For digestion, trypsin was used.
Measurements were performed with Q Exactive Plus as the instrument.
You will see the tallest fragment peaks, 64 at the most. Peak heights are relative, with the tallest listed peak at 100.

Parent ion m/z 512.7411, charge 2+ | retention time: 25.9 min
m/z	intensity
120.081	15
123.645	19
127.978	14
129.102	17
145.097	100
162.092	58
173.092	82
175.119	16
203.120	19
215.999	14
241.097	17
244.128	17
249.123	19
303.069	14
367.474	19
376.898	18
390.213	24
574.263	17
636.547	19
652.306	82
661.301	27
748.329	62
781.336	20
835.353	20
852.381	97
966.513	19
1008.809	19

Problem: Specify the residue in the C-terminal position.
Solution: R, arginine.

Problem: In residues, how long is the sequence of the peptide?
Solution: Residues: 9.

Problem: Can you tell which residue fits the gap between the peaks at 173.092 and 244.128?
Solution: gap=71.036; residue=alanine (A); residue mass=71.037

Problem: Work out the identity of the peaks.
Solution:
m/z 120.081: imm. F
m/z 145.097: a2
m/z 173.092: b2
m/z 175.119: y1
m/z 244.128: b3
m/z 390.213: y3
m/z 652.306: y5
m/z 781.336: y6
m/z 835.353: y7-NH3
m/z 852.381: y7

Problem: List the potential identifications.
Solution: TAAEFDQSR (high)